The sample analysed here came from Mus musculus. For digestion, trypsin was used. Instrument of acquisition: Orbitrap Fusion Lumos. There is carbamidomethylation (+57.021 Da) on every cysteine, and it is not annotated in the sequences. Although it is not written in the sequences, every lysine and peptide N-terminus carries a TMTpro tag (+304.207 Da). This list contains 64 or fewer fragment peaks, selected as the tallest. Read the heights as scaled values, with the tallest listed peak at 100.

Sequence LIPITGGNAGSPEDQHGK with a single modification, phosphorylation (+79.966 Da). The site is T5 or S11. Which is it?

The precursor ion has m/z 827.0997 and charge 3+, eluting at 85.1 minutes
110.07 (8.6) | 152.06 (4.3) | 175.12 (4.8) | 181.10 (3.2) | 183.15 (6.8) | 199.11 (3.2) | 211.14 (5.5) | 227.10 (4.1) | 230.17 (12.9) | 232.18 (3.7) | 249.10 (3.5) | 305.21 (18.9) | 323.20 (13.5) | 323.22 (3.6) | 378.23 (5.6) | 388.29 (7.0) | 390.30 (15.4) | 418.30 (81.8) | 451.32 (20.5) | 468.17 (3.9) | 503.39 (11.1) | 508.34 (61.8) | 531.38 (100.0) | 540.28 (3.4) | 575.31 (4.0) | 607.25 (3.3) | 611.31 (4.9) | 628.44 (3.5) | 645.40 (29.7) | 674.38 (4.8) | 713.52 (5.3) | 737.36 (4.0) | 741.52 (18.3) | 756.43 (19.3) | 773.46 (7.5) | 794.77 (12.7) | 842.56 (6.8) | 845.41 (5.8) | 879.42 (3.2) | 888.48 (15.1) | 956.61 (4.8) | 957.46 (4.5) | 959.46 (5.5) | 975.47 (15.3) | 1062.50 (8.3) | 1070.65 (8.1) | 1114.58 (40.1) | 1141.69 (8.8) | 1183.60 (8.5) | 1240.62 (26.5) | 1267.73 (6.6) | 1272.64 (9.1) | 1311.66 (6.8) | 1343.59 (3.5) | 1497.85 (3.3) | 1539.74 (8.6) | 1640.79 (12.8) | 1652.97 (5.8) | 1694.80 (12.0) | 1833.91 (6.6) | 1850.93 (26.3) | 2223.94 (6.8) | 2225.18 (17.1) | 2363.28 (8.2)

The answer is S11, corresponding to LIPITGGNAGS[+79.9663]PEDQHGK. Localization to S11 is in line with b5 at 842.56, b8 at 1070.65 and b9 at 1141.69; localization to T5 is not.

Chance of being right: 99%
Ions assigned:
110.07 Imm-H
183.15 IP-CO internal
199.11 PE-CO internal
211.14 IP internal
227.10 PE internal
305.21 tag ion
323.20 y3++
390.30 a1
418.30 b1
451.32 y1
503.39 a2
508.34 y2
531.38 b2
540.28 PITGGN internal
607.25 PEDQH internal
628.44 b3
645.40 y3
713.52 a4
741.52 b4
756.43 y4-NH3
773.46 y4
842.56 b5
888.48 y5
956.61 b7
1070.65 b8
1114.58 y7
1141.69 b9
1183.60 y8-H3PO4
1240.62 y9-H3PO4
1267.73 b11-H3PO4
1311.66 y10-H3PO4
1539.74 y13-H3PO4
1640.79 y14-H3PO4
1850.93 y16-H3PO4